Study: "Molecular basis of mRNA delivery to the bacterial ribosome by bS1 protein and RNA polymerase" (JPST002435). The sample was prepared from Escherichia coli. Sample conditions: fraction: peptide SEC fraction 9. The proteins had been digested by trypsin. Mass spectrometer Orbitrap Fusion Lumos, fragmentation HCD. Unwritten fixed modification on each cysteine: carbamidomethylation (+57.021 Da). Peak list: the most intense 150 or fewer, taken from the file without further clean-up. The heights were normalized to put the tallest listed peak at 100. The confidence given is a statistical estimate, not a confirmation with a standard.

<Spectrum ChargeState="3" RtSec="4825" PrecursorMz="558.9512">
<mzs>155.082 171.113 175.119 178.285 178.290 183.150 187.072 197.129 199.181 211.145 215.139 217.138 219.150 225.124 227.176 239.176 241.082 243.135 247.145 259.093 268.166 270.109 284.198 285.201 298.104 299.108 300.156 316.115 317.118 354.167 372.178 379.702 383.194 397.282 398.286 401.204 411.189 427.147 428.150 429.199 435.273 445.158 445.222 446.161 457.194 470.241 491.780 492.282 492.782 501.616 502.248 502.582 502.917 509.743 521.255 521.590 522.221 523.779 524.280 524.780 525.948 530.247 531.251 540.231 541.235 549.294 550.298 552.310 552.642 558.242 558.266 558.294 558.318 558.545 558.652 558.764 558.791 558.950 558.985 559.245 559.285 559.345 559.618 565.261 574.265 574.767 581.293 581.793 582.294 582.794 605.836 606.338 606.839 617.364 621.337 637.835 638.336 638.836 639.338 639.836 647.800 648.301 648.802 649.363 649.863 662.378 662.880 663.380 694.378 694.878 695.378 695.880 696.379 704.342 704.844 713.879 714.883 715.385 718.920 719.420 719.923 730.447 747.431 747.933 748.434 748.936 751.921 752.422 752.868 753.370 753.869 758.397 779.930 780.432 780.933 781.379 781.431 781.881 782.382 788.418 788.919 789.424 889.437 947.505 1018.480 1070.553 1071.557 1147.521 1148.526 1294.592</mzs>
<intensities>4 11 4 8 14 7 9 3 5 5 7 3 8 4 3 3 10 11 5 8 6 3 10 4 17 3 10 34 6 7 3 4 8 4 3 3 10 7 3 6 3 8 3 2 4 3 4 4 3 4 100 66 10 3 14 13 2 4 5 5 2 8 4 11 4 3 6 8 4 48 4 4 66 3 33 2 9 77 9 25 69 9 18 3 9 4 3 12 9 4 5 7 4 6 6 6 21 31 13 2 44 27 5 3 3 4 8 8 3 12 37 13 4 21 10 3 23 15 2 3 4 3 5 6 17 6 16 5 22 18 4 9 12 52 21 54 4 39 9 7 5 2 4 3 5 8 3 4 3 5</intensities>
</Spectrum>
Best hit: IGPLFEEMHADLFR
Assignment confidence: 99%
Elemental formula: C77H115N19O21S
Calculated mass: 1673.8236 Da
Mass error: +4.9 ppm
Protein match: Isocitrate dehydrogenase kinase/phosphatase (aceK, Q8X607)
Observed mass: 1673.832 Da
Order not fixed by the main ion series: L12-F13
Peak annotations:
- 175.119: y1
- 435.273: y3
- 550.298: y4
- 621.337: y5
- 758.397: y6
- 379.702: y6++
- 889.437: y7
- 445.222: y7++
- 1018.480: y8
- 509.743: y8++
- 1147.521: y9
- 574.265: y9++
- 1294.592: y10
- 647.800: y10++
- 704.342: y11++
- 752.868: y12++
- 502.248: y12+++
- 781.379: y13++
- 521.255: y13+++
- 171.113: b2
- 268.166: b3
- 565.261: y9-H2O++
- 558.950: prec+++
- 300.156: int ADL
- 502.582: y12+++ isotope
- 502.917: y12+++ 2nd isotope
- 521.590: y13+++ isotope
- 559.285: prec+++ isotope
- 559.618: prec+++ 2nd isotope
- 574.767: y9++ isotope
- 648.301: y10++ isotope
- 648.802: y10++ 2nd isotope
- 704.844: y11++ isotope
- 753.370: y12++ isotope
- 753.869: y12++ 2nd isotope
- 781.881: y13++ isotope
- 782.382: y13++ 2nd isotope
- 1148.526: y9 isotope